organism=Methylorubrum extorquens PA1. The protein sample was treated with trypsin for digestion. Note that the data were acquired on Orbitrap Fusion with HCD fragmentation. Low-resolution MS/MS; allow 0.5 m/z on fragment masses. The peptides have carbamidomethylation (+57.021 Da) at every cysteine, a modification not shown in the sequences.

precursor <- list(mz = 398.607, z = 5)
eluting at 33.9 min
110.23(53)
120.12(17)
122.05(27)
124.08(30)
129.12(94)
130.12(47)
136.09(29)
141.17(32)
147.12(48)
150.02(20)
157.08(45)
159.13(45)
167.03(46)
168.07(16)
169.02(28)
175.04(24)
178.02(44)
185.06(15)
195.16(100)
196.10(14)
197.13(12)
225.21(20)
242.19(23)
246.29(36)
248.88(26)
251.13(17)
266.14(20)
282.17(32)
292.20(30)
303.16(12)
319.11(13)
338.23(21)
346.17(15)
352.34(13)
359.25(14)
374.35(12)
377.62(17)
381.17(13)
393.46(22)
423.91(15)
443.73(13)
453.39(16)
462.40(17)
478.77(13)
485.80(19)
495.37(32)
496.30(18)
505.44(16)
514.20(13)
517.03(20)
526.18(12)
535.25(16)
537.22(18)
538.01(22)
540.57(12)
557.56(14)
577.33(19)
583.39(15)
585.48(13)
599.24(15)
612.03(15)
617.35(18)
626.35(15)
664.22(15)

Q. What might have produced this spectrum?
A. DAGHPALKLEGDSDSHIVK, near certain

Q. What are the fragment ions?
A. 147.12 (y1); 246.29 (y2); 359.25 (y3); 583.39 (y5); 381.17 (b4); 517.03 (b10²⁺); 129.12 (y1-H2O); 169.02 (b2-H2O); 159.13 (a2); 110.23 (imm(H))

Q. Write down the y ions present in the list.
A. y1, y2, y3 and y5.